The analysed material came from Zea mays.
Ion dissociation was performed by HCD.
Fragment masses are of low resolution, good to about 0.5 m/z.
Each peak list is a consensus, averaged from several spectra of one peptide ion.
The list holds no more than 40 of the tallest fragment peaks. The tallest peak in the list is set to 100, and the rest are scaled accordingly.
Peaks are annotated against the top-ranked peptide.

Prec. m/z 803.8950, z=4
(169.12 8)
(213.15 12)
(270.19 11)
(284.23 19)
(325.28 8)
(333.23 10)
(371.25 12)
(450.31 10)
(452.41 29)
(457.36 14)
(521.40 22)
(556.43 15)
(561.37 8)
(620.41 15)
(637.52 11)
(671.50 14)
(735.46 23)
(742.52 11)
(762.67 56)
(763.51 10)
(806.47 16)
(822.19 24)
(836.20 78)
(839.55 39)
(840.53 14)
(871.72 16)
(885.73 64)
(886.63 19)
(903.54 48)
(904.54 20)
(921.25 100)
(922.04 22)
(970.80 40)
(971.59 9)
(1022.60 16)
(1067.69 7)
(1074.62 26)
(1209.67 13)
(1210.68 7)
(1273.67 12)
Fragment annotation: 450.31 (y(4)+) | 521.40 (y(5)+ +A) | 620.41 (y(6)+ +V) | 735.46 (y(7)+ +D) | 806.47 (y(8)+ +A) | 903.54 (y(9)+ +P) | 452.41 (y(9)++) | 1273.67 (y(13)+) | 637.52 (y(13)++) | 333.23 (b(3)+ +FNA) | 561.37 (b(5)+ +LD) | 1022.60 (b(9)+) | 762.67 (b(13)++) | 836.20 (b(14)++ +F) | 885.73 (b(15)++ +V) | 921.25 (b(16)++ +A) | 970.80 (b(17)++ +V) | 1067.69 (b(19)-H2O++) | 904.54 (y(9)+ M+1)
Candidate: FNALDPARHPEFQFVAVPDGTPADVAAM[Oxidation]GR, probable
Modified residues: oxidation on M28; Monoisotopic mass: 3211.5509 Da; Matched intensity: 64%; Bonds covered: 14 of 29